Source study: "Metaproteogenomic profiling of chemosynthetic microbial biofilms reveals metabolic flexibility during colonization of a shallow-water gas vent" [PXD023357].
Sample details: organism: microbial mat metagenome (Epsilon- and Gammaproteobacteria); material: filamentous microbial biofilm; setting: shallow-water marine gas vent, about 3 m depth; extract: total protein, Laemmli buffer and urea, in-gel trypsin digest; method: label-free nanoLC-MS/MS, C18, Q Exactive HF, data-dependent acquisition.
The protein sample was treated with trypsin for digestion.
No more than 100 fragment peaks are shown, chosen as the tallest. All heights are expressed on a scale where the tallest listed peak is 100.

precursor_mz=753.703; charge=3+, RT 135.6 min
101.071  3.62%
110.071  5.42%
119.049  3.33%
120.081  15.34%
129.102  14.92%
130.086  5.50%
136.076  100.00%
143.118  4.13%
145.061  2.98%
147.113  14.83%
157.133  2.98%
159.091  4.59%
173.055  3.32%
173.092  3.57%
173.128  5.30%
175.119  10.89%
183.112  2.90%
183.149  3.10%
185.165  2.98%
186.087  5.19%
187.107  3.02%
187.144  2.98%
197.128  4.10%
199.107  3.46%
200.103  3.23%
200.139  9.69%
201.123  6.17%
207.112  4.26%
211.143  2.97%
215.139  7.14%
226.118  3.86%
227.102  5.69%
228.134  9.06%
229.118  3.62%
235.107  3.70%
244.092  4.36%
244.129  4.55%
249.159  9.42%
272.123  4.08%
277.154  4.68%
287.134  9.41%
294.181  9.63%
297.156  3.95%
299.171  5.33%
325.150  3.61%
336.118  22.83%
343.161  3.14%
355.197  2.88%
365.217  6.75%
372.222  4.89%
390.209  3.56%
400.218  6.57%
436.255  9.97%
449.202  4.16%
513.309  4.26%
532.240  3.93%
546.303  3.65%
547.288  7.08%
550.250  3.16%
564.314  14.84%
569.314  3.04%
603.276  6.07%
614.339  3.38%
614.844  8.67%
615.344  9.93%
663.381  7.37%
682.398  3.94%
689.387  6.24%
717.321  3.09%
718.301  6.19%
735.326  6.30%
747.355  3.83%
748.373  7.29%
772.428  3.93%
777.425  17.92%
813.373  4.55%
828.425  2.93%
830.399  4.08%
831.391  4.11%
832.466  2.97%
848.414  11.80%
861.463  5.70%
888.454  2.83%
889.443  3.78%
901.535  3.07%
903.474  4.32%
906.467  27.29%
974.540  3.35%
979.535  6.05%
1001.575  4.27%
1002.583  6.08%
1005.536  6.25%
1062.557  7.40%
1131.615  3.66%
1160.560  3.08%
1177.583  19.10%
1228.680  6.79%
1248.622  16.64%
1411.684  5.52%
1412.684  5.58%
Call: DGYLTANIYAN(+0.98)GVENVQAAFK (0.99)
PTMs: deamidation on N11
Cleavages seen: 18 of 20
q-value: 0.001
Neutral mass: 2258.087 Da
Residues whose order the peaks leave open: D1-G2, A6-N7
Identified fragments:
147.113  y1 +K
294.181  y2 +F
365.217  y3 +A
183.112  y3++
436.255  y4 +A
564.314  y5 +Q
663.381  y6 +V
777.425  y7 +N
906.467  y8 +E
1005.536  y9 +V
1062.557  y10 +G
1177.583  y11 +N(+0.98)
1248.622  y12 +A
1411.684  y13 +Y
173.055  b2 +DG
336.118  b3 +Y
449.202  b4 +L
550.250  b5 +T
735.326  b7 +AN
848.414  b8 +I
129.102  y1-H2O
130.086  y1-NH3
277.154  y2-NH3
547.288  y5-NH3
888.454  y8-H2O
889.443  y8-NH3
1160.560  y11-NH3
532.240  b5-H2O
603.276  b6-H2O
717.321  b7-H2O
718.301  b7-NH3
830.399  b8-H2O
831.391  b8-NH3
145.061  a2
173.092  internal TA
186.087  internal AN
187.144  internal LT-CO
197.128  internal LT-H2O
200.103  internal QA
200.139  internal NI-CO
201.123  internal VE-CO
207.112  internal YA-CO
215.139  internal LT
228.134  internal NI
229.118  internal VE
235.107  internal YA
244.092  internal EN
272.123  internal N(+0.98)GV
287.134  internal TAN
299.171  internal ANI
325.150  internal VEN-H2O
343.161  internal VEN
400.218  internal LTAN
101.071  immonium Q
120.081  immonium F
136.076  immonium Y
1412.684  y13 iso1